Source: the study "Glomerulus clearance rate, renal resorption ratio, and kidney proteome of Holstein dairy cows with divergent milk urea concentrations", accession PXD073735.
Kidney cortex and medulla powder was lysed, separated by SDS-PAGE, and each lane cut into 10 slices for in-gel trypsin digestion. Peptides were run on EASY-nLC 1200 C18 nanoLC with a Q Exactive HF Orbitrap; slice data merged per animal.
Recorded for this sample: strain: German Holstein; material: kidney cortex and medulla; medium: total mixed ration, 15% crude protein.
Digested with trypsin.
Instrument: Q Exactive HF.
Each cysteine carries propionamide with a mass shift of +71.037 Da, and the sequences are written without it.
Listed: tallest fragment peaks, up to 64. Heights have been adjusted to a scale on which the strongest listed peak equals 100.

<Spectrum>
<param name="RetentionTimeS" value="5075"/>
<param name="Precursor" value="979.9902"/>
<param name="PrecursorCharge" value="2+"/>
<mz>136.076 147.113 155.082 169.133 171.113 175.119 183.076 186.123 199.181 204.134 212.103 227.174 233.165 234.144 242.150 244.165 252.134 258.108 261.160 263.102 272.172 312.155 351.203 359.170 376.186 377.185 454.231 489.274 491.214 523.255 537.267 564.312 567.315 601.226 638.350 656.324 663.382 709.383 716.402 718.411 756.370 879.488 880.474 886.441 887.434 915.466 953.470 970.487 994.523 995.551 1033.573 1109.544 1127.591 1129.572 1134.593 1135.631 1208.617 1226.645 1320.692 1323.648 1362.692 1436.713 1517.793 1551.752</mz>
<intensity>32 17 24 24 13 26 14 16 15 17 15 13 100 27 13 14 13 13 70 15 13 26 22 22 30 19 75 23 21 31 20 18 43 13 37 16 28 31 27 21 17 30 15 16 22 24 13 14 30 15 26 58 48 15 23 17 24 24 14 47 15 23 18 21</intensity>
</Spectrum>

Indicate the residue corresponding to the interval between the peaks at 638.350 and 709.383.
Gap 71.033: alanine (A), residue mass 71.037.

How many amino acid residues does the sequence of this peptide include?
Residues: 18.

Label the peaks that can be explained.
147.11 y1 +K; 234.14 y2 +S; 454.23 y4 +GY; 567.32 y5 +I; 638.35 y6 +A; 709.38 y7 +A; 879.49 y9 +GL; 994.52 y10 +D; 1109.54 y11 +D; 1208.62 y12 +V; 1323.65 y13 +D; 1436.71 y14 +L; 1551.75 y15 +D; 261.16 b2 +FL; 523.26 b4 +FD; 233.17 a2; 171.11 internal GL; 242.15 internal GLA; 263.10 internal FD; 376.19 internal LFD; 491.21 internal FDLD; 136.08 imm. Y

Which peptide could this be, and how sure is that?
FLFDLDVDDGLAAIGYSK
Certainty: 0.99

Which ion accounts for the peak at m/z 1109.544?
The signal at m/z 1109.544 is annotated y11: the last 11 residues (DDGLAAIGYSK), charge 1+.

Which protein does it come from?
Hydroxyacid-oxoacid transhydrogenase, mitochondrial (ADHFE1, A6QP15), residues 409 to 426.

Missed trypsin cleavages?
None present.

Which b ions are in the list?
b2 and b4.